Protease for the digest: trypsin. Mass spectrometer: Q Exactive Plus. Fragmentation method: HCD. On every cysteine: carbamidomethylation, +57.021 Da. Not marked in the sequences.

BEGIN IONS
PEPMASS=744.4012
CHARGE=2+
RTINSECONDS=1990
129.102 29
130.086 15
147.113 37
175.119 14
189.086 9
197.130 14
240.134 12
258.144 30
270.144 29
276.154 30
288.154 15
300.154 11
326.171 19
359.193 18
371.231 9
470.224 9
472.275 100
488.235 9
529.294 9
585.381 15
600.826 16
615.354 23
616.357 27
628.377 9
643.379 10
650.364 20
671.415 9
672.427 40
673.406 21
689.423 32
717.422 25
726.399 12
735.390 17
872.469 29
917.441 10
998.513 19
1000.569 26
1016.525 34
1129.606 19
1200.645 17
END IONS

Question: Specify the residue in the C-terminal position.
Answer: K (lysine).

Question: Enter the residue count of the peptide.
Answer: The peptide is 14 residues long.

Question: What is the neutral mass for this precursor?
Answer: Multiplying (m/z − 1.00728) by 2 gives a neutral mass of 1486.788 Da.

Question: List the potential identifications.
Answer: STVAEKEATVPVEK
Match confidence: 0.99
Competing matches: none in contention

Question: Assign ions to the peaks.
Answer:
129.10  y(1)-H2O
130.09  y(1)-NH3
147.11  y(1)
189.09  b(2)
197.13  VP internal
258.14  y(2)-H2O
270.14  b(3)-H2O
276.15  y(2)
288.15  b(3)
300.15  VAE internal
326.17  PVE internal
359.19  b(4)
470.22  b(5)-H2O
472.28  y(4)
488.24  b(5)
600.83  y(11)++
650.36  y(12)++
726.40  y(7)-NH3
735.39  precursor-H2O++
872.47  y(8)
998.51  b(10)-H2O
1000.57  y(9)
1016.53  b(10)
1129.61  y(10)
1200.65  y(11)

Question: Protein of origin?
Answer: Histidine kinase/HSP90-like ATPase domain-containing protein (AXG93_1217s1120, A0A176VSW0), residues 119 to 132; number of other genes with the same peptide: 1.

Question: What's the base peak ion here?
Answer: m/z 472.275 is assigned as y(4), that is, the last 4 residues (PVEK), charge 1+.

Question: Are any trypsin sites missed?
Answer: 1, after K6.